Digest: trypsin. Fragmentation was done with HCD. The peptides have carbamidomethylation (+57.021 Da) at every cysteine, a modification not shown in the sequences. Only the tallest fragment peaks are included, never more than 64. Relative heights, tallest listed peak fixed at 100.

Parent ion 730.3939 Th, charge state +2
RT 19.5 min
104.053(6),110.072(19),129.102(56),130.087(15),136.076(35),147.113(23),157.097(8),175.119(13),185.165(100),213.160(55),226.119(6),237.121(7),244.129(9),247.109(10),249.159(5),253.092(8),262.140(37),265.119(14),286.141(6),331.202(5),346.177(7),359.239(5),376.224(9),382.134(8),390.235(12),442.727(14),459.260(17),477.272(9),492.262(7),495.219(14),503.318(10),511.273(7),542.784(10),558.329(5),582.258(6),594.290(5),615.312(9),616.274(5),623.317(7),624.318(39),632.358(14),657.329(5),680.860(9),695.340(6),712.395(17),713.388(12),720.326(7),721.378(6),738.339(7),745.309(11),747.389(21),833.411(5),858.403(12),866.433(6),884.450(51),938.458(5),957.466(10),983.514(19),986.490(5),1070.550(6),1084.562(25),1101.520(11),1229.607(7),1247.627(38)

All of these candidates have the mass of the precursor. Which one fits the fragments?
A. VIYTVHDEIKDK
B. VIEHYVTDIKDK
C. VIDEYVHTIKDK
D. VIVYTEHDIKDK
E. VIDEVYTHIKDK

Pick A, VIYTVHDEIKDK.

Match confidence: very strong, 99%
Labelled peaks:
185.165	a2
129.102	y1-H2O
213.160	b2
884.450	y7
624.318	y10 2+
1247.627	y10
262.140	y2
136.076	imm Y
1084.562	y9
147.113	y1
747.389	y6
983.514	y8
110.072	imm H
459.260	b4-H2O
130.087	y1-NH3
495.219	internal HDEI
442.727	y7 2+
632.358	y5
265.119	internal YT
390.235	y3
503.318	y4
957.466	b8
542.784	y9 2+
247.109	internal YT-H2O
680.860	y11 2+
477.272	b4
615.312	y10-H2O 2+
376.224	b3
244.129	y2-H2O
253.092	internal HD
382.134	internal HDE
492.262	y8 2+
237.121	internal YT-CO
1229.607	y10-H2O
1070.550	b9
866.433	y7-H2O
558.329	b5-H2O